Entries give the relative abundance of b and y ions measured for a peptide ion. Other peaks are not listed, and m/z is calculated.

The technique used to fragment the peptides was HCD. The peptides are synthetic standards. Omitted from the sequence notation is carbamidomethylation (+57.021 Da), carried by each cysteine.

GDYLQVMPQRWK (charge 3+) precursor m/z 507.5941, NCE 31
147.113 7 y1
173.056 14 b2
333.192 3 y2
336.119 22 b3
357.706 41 y5^2
423.226 16 y6^2
449.203 4 b4
472.760 16 y7^2
489.293 4 y3
536.790 47 y8^2
577.262 1 b5
593.332 50 y9^2
617.352 5 y4
674.863 23 y10^2
676.330 1 b6
714.405 100 y5
845.445 40 y6
944.513 25 y7
1072.572 5 y8

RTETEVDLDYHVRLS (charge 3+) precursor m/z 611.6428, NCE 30
106.050 10 y1
110.071 30 imm H
219.134 9 y2
306.185 56 y5^2
358.682 5 b6^2
375.235 31 y3
387.199 12 b3
387.716 76 y6^2
416.196 7 b7^2
445.230 22 y7^2
472.738 4 b8^2
474.303 59 y4
488.246 14 b4
501.772 54 y8^2
559.285 18 y9^2
608.820 5 y10^2
617.289 74 b5
680.312 16 b11^2
716.357 25 b6
729.847 8 b12^2
774.426 43 y6
807.897 8 b13^2
831.384 100 b7
889.453 47 y7
944.468 9 b8
1002.537 11 y8
1059.495 61 b9
1117.564 17 y9
1222.559 15 b10

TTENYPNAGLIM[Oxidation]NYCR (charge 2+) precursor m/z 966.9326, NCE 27
175.119 3 y1
203.103 6 b2
332.145 2 b3
335.150 4 y2
446.188 14 b4
498.213 3 y3
609.251 25 b5
612.256 7 y4
662.810 27 y11^2
706.304 1 b6
744.342 9 y12^2
759.291 14 y5
801.364 2 y13^2
865.885 1 y14^2
872.375 13 y6
891.384 3 b8
948.406 1 b9
985.459 4 y7
1042.481 25 y8
1061.490 2 b10
1113.518 10 y9
1174.574 1 b11
1227.561 8 y10
1324.614 100 y11
1487.677 6 y12
1601.720 2 y13
1730.762 1 y14

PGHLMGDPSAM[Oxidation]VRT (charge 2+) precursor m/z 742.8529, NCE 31
276.167 2 y2
292.140 72 b3
405.224 55 b4
536.265 32 b5
593.286 6 b6
665.816 32 y12^2
680.340 2 y6
694.326 9 y13^2
708.313 54 b7
777.392 100 y7
892.419 8 y8
949.441 40 y9
963.435 2 b10
1080.481 54 y10
1193.565 25 y11

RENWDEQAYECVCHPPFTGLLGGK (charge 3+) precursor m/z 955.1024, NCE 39
147.113 42 y1
204.134 50 y2
244.166 6 y5^2
261.156 100 y3
286.151 8 b2
374.240 31 y4
400.194 13 b3
487.324 8 y5
515.223 10 b8^2
544.345 12 y6
645.393 20 y7
701.300 86 b5
792.461 9 y8
830.343 33 b6
889.514 25 y9
958.401 29 b7
986.567 58 y10
1029.438 48 b8
1192.502 15 b9
1321.544 21 b10
1481.575 9 b11
1580.643 9 b12